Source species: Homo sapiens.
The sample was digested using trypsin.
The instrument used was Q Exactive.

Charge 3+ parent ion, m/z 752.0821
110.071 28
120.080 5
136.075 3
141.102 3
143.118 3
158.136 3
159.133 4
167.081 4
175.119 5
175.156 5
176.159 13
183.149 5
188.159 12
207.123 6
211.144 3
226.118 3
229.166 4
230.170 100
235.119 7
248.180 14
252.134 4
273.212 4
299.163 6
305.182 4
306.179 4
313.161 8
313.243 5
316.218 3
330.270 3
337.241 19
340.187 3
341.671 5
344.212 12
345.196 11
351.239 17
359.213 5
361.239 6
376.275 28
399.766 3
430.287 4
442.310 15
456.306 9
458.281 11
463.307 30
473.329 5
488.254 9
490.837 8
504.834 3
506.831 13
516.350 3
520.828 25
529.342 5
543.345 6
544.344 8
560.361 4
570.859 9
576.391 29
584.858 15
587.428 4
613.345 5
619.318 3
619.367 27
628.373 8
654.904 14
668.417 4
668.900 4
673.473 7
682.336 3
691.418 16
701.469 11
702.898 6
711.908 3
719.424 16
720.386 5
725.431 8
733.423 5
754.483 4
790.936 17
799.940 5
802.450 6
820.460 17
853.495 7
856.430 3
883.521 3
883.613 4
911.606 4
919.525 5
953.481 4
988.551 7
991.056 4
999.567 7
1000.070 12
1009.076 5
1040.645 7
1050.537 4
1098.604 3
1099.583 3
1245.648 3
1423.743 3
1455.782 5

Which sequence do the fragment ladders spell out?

The 3+ precursor at m/z 752.0821 corresponds to a neutral mass of 2253.224 Da.

y ladder from the C-terminus, baseline water + proton = 19.018:
y1 376.275: +357.257 = K(+229.16)
y2 463.307: +87.032 = S
y3 576.391: +113.084 = L/I
y4 691.418: +115.027 = D
y5 820.460: +129.042 = E
y6 919.525: +99.065 = V
From the last y ion to the whole peptide (MH+): 1334.71 = an open gap

b ions, from the N-terminus, starting at a proton (1.007):
b1 344.212: +343.205 = N with the terminal +229.16
b2 701.469: +357.257 = K(+229.16)
b4 911.606: +210.137 = a gap (could be L/I + P, in either order)
b5 1040.645: +129.039 = E

From b 1040.645, y 919.525 and the neutral mass: 295.07 = an open gap

Together the steps give [TMT6plex]-NK[TMT6plex][210.137]E[295.07]VEDLSK[TMT6plex], with each open stretch written as its mass. Leu and Ile weigh the same, so both are written L.

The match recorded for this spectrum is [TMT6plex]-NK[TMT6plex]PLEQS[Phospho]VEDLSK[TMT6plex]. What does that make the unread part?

The gap of 210.137 is PL, calculated 210.137.
The gap of 295.07 is QS[Phospho], calculated 295.057.
Its calculated mass is 2253.223 Da, and the precursor gives 2253.224.

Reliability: 99%
Peaks accounted for: whole tag at 230.170; a1 at 316.218; int PLE at 340.187; b1 at 344.212; b2^2+ at 351.239; y1 at 376.275; b3^2+ at 399.766; b4^2+ at 456.306; y2 at 463.307; b5^2+ at 520.828; y3 at 576.391; b6^2+ at 584.858; b7-H3PO4^2+ at 619.367; b8-H3PO4^2+ at 668.900; a2 at 673.473; y4 at 691.418; b2 at 701.469; parent-H3PO4^3+ at 719.424; b9-H3PO4^2+ at 733.423; b10-H3PO4^2+ at 790.936; y5-H2O at 802.450; y5 at 820.460; a4 at 883.613; b4 at 911.606; y6 at 919.525; y7-H3PO4 at 988.551; b5 at 1040.645; y9-H3PO4 at 1245.648; y11-H3PO4 at 1455.782